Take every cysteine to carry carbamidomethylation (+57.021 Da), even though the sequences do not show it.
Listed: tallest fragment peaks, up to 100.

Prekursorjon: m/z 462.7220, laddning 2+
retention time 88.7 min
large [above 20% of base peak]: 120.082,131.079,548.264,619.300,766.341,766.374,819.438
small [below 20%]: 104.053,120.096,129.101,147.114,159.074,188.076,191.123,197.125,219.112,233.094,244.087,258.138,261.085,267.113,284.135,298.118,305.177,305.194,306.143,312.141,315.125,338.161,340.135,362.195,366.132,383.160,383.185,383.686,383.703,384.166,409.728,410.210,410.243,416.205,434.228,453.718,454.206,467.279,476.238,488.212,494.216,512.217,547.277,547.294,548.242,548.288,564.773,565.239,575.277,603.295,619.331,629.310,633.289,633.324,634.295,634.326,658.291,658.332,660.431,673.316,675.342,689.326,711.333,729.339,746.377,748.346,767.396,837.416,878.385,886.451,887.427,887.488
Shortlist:
1. SAFANEASK	near certain
Molecular formula: C39H61N11O15
Mass error: -5.8 ppm
Matched intensity: 41%
Cleavages seen: 7 of 8
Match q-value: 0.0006
Precursor neutral mass: 923.429 Da
Residues whose order the peaks leave open: A7-S8
Explained peaks: [(120.082, "imm(F)"), (129.101, "y1-H2O"), (131.079, "a2"), (147.114, "y1"), (159.074, "b2"), (305.177, "y3"), (306.143, "b3"), (383.686, "y7²⁺"), (410.210, "y8-H2O²⁺"), (416.205, "y4-H2O"), (434.228, "y4"), (453.718, "p-H2O²⁺"), (454.206, "p-NH3²⁺"), (548.264, "y5"), (619.300, "y6"), (748.346, "y7-H2O"), (766.374, "y7"), (837.416, "y8")]

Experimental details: Digestion protease: trypsin.